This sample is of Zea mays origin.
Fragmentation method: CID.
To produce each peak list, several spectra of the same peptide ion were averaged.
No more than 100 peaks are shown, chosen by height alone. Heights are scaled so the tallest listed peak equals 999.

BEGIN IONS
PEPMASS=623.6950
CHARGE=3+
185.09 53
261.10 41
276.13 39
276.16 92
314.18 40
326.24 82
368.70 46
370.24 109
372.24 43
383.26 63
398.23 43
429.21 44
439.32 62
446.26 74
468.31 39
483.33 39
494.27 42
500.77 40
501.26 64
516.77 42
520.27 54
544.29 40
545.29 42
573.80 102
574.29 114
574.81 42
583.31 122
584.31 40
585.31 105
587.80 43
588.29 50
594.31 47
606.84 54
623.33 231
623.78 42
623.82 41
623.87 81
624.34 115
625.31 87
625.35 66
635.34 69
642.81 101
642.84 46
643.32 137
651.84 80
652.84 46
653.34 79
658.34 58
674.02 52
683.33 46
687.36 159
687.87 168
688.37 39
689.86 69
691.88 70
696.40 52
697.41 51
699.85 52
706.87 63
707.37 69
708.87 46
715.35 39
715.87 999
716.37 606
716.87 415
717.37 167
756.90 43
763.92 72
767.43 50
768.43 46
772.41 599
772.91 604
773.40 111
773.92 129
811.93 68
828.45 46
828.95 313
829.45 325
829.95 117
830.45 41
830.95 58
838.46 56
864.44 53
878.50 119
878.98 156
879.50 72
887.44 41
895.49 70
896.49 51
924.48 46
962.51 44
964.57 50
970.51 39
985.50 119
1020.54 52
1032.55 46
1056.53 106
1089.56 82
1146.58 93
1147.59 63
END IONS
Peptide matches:
#1 LVIIGAGVGGHGAALHAVEK | 0.99
PTMs: none | Elemental formula: C84H141N25O23 | Calculated mass: 1868.0632 Da | Matched intensity: 65% | Residues the ladder does not order: G7-V8, A17-V18, E19-K20
Peak annotations:
276.16 → y2+
446.26 → y4+
583.31 → y5+
696.40 → y6+
767.43 → y7+
838.46 → y8+
895.49 → y9+
1032.55 → y10+
516.77 → y10++
1089.56 → y11+
545.29 → y11++
1146.58 → y12+
573.80 → y12++
651.84 → y14++
687.36 → y15++
715.87 → y16++
772.41 → y17++
828.95 → y18++
878.50 → y19++
326.24 → b3+
439.32 → b4+
642.84 → y14-H2O++
643.32 → y14-NH3++
706.87 → y16-H2O++
707.37 → y16-NH3++
383.26 → internal-VIIG
574.29 → y12++ isotope
584.31 → y5+ isotope
687.87 → y15++ isotope
688.37 → y15++ 2nd isotope
716.37 → y16++ isotope
716.87 → y16++ 2nd isotope
717.37 → y16++ 3rd isotope
768.43 → y7+ isotope
772.91 → y17++ isotope
773.40 → y17++ 2nd isotope
773.92 → y17++ 3rd isotope
829.45 → y18++ isotope
829.95 → y18++ 2nd isotope
830.45 → y18++ 3rd isotope
896.49 → y9+ isotope
1147.59 → y12+ isotope